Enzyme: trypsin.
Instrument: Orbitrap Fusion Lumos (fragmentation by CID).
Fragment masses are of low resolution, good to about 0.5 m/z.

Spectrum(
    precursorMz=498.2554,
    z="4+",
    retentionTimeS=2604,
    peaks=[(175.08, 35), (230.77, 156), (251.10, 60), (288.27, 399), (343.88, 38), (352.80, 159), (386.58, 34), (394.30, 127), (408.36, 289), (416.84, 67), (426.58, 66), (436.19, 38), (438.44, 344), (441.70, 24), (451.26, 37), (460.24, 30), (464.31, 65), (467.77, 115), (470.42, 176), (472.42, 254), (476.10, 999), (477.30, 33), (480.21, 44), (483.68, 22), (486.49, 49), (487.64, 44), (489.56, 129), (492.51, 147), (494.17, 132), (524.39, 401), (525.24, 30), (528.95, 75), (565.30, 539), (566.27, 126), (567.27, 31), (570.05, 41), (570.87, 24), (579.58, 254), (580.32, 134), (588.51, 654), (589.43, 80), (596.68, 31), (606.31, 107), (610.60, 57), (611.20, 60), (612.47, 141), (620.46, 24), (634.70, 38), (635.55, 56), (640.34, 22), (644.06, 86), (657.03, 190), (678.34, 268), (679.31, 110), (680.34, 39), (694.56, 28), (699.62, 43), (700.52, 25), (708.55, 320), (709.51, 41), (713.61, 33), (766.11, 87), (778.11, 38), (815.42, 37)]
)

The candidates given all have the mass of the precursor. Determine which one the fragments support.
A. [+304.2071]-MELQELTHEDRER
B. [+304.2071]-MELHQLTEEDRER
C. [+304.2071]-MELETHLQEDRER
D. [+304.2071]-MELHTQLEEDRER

Final answer: B, [+304.2071]-MELHQLTEEDRER.

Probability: 99%
Labelled peaks:
175.08: y_1
460.24: y_3
230.77: y_3²⁺
288.27: y_4²⁺
352.80: y_5²⁺
467.77: y_7²⁺
524.39: y_8²⁺
588.51: y_9²⁺
657.03: y_10²⁺
438.44: y_10³⁺
476.10: y_11³⁺
778.11: y_12²⁺
436.19: b_1
565.30: b_2
678.34: b_3
815.42: b_4
472.42: b_5²⁺
528.95: b_6²⁺
644.06: b_8²⁺
708.55: b_9²⁺
766.11: b_10²⁺
606.31: b_12³⁺
566.27: b_2+i
679.31: b_3+i